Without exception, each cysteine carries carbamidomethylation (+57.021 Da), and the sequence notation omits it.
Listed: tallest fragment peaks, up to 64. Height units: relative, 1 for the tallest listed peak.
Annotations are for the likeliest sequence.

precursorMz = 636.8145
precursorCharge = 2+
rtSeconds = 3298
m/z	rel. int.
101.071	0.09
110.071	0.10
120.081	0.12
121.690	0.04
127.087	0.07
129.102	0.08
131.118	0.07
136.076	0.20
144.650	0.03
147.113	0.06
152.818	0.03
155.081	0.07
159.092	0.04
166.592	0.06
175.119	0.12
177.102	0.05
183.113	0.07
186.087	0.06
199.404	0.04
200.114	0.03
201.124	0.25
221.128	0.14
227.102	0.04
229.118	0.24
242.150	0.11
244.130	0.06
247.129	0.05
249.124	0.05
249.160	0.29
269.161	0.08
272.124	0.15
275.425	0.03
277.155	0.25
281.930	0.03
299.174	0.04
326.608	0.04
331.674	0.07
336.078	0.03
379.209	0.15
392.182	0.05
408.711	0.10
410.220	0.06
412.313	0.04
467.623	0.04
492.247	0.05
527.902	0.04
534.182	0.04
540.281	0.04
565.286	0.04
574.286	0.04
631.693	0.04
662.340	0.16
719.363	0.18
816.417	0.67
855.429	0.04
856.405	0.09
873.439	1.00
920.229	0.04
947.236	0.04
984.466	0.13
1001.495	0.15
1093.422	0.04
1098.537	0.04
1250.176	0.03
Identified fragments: y1 +R (175.119); y3 +GF (379.209); y4 +W (565.286); y5 +P (662.340); y5^2 (331.674); y6 +G (719.363); y7 +P (816.417); y7^2 (408.711); y8 +G (873.439); y9 +Q (1001.495); b2 +(+43.01)-DL (272.124); y8-17 (856.405); y9-17 (984.466); a2 (244.130); int(GP-28) (127.087); int(GP) (155.081); int(QG) (186.087); int(LQ) (242.150); int(LQG) (299.174); imm Q (101.071); imm F (120.081); imm W (159.092)
What it could be: {"(+43.01)-DLQGPGPWGFR": "99%"}
PTMs: carbamylation on the N-terminus
Chemical formula: C58H81N17O16
Monoisotopic mass: 1271.6047 Da
Mass error: +7.6 ppm
Intensity explained: 55%
Species: Homo sapiens
Neutral mass: 1271.614 Da
Stretches of unproven order: D1-L2, G9-F10

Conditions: The sample material stems from Homo sapiens. Sample conditions: clinical group: histologically normal; time: adult; material: lung; extract: basic reversed-phase peptide fractionation; method: basic reversed-phase fractionation, LTQ Orbitrap Velos; fraction: 20. These are HCD spectra.